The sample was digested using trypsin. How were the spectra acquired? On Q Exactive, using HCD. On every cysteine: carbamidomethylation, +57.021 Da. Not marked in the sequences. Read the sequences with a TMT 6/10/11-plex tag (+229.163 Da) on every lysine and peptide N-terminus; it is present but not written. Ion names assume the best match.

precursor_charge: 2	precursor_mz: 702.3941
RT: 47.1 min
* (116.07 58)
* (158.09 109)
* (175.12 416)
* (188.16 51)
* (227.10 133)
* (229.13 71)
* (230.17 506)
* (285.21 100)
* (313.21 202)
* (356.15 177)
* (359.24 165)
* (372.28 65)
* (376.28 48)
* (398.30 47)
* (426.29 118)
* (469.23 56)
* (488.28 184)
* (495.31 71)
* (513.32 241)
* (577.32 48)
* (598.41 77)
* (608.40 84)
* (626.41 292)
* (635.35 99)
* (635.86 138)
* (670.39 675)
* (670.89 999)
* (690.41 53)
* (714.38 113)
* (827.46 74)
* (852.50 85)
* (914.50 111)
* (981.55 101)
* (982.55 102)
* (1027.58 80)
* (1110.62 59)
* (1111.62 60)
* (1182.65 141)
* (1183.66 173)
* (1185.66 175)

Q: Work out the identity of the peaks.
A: 175.12 y1 +R, 359.24 y3 +LA, 488.28 y4 +E, 714.38 y6 +PE, 827.46 y7 +L, 914.50 y8 +S, 1027.58 y9 +L, 577.32 b3 +M(ox)LS, 690.41 b4 +L, 158.09 y1-NH3, 229.13 y2-NH3, 426.29 b2-CH4SO, 513.32 b3-CH4SO, 626.41 b4-CH4SO, 852.50 b6-CH4SO, 981.55 b7-CH4SO, 670.39 p-CH4SO(2+), 356.15 internal PEE, 469.23 internal LPEE, 230.17 intact tag, 670.89 p-CH4SO(2+) isotope, 982.55 b7-CH4SO isotope

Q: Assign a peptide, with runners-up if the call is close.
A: M(ox)LSLPEELAR
Match confidence: 0.99